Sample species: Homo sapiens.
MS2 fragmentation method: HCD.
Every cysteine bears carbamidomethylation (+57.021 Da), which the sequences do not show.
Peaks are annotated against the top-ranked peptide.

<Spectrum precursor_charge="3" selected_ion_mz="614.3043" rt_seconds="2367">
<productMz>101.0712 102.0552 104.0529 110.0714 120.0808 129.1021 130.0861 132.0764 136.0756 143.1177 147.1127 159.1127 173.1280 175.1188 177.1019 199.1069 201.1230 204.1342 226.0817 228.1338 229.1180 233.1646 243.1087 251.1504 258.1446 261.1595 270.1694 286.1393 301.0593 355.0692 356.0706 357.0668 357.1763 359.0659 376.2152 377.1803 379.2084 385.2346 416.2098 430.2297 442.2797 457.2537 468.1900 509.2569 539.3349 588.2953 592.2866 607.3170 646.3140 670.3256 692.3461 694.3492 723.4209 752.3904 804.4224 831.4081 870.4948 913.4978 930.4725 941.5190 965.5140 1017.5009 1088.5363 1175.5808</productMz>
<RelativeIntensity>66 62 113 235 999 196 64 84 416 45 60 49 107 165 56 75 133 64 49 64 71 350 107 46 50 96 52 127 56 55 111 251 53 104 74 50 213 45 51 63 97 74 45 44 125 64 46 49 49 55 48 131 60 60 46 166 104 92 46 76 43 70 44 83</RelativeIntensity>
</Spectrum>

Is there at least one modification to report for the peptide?
No.

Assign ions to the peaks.
ion	m/z
y1 +R	175.12
y3 +GF	379.21
y5 +LD	607.32
y6 +S	694.35
y7 +H	831.41
y7^2	416.21
y8 +V	930.47
y9 +S	1017.50
y9^2	509.26
y10 +A	1088.54
y11 +S	1175.58
y11^2	588.30
b2 +FL	261.16
a2	233.16
internal SL-CO	173.13
internal SL	201.12
internal LN	228.13
internal LD	229.12
internal NQ	243.11
internal ASV	258.14
internal LDG	286.14
Imm-Q	101.07
Imm-H	110.07
Imm-F	120.08
Imm-Y	136.08

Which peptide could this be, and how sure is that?
FLNQYSASVHSLDGFR
Match confidence: 0.99

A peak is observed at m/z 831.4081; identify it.
The ion y7 gives the peak at m/z 831.4081; it corresponds to the last 7 residues (HSLDGFR), charge 1+.

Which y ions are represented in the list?
y1, y3, y5, y6, y7, y8, y9, y10 and y11.

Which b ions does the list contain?
b2.